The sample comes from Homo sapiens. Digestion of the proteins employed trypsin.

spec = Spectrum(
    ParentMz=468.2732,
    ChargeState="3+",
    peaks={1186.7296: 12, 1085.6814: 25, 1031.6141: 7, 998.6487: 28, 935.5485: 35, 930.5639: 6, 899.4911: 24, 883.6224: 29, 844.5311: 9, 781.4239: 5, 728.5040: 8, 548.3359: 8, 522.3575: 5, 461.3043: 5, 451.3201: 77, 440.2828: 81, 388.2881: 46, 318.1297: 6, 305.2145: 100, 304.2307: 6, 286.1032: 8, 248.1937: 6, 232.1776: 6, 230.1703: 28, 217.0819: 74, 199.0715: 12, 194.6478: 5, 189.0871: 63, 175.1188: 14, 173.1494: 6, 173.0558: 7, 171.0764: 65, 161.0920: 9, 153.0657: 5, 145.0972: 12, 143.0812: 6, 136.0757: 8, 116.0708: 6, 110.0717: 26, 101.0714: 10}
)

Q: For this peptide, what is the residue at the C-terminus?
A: K (lysine).

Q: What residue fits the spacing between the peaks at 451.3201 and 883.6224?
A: Taking the difference yields 432.3023, in agreement with lysine (K) with a TMTpro tag, residue mass 432.3021.

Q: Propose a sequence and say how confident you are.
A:
* [Acetyl]-SSESSK[TMTpro]K[TMTpro]: 90%

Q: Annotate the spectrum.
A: 451.3201 -> y1, 883.6224 -> y2, 1186.7296 -> y5, 217.0819 -> b2, 199.0715 -> b2-18, 189.0871 -> a2, 318.1297 -> a3, 305.2145 -> intact tag

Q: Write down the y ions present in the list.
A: y1, y2 and y5.

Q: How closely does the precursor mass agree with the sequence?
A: Compared with the calculated m/z (468.2726), the error amounts to +1.2 ppm.

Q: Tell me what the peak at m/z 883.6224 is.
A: m/z 883.6224 = y2; the last 2 residues (KK), charge 1+.